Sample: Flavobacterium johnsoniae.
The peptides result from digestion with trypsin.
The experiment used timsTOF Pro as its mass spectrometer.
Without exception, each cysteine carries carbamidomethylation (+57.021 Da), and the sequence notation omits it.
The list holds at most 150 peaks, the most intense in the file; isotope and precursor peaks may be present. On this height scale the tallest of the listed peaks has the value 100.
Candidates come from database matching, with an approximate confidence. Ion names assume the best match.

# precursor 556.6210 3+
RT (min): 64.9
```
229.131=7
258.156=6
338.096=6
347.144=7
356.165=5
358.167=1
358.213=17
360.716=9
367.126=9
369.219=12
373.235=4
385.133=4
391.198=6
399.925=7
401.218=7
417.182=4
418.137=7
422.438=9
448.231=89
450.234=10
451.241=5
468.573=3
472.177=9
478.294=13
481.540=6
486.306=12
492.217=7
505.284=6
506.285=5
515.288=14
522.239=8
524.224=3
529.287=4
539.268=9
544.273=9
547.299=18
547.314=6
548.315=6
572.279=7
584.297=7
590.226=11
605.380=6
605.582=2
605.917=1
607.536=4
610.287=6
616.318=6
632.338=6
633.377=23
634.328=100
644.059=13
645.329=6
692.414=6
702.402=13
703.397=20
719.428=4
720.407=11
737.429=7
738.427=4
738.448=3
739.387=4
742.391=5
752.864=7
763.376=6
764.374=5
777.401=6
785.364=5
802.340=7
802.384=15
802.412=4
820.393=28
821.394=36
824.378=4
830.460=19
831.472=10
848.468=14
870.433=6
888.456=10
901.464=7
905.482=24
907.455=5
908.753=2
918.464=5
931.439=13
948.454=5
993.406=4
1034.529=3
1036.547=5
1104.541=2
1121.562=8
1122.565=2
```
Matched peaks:
m/z 448.231: y3
m/z 547.299: y4
m/z 634.328: y5
m/z 763.376: y6
m/z 820.393: y7
m/z 948.454: y8
m/z 486.306: b4
m/z 633.377: b5
m/z 720.407: b6
m/z 848.468: b7
m/z 905.482: b8
m/z 1034.529: b9
m/z 1121.562: b10
m/z 529.287: y4-H2O
m/z 616.318: y5-H2O
m/z 802.384: y7-H2O
m/z 702.402: b6-H2O
m/z 830.460: b7-H2O
m/z 888.456: b8-NH3
m/z 1104.541: b10-NH3
m/z 605.380: a5
m/z 692.414: a6
m/z 358.213: internal PFL
m/z 505.284: internal PFLF
m/z 764.374: y6 M+1
m/z 1122.565: b10 M+1
Best hit: KPFLFSQGESVWSR
Assignment confidence: high
Also possible: -
Calculated monoisotopic mass: 1666.8467 Da; Error: -3.3 ppm; Matched intensity: 50%; Bonds covered: 8 of 13; Source protein: Aminopeptidase N (SAMN05444388_101383, A0A1M5GEV9); Location: 148-161; Observed mass: 1666.841 Da; Order not fixed by the main ion series: K1-L4, W12-R14